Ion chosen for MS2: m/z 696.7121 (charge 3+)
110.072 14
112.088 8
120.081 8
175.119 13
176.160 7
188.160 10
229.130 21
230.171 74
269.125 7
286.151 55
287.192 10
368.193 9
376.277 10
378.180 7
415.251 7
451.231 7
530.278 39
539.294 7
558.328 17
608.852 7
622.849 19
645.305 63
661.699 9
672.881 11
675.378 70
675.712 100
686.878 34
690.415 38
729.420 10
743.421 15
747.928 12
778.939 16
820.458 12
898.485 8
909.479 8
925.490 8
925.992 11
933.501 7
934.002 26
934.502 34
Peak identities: 175.119 y1; 286.151 y2; 287.192 b1; 415.251 b2; 530.278 b3; 645.305 b4; 558.328 b6++; 622.849 b7++; 686.878 b8++; 743.421 b9++; 778.939 b10++; 269.125 y2-NH3; 368.193 y3-NH3; 539.294 y5-CH4SO; 909.479 y8-CH4SO; 675.378 p-CH4SO+++; 112.088 immonium R-NH3; 230.171 intact tag; 675.712 p-CH4SO+++ isotope
Rank 1: (+229.16)-GQDDLK(+229.16)EQLAM(+15.99)VE(-18.01)R - good, 90%
Modifications: a TMT 6/10/11-plex tag on the N-terminus, a TMT 6/10/11-plex tag on K6, oxidation on M11 and dehydration on E13 | Elemental formula: C83[13C]8H152N22[15N]2O29S | Error: +2.8 ppm | Intensity explained: 67% | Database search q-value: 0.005 | Source protein: Myosin-4 (Myh4, Q5SX39) | Protein's organism: Mus musculus | Measured neutral mass: 2087.114 Da

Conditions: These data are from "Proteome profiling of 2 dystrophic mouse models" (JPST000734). Organism: Mus musculus. The proteins had been digested by trypsin. Fragment spectra were generated by HCD and measured on Q Exactive.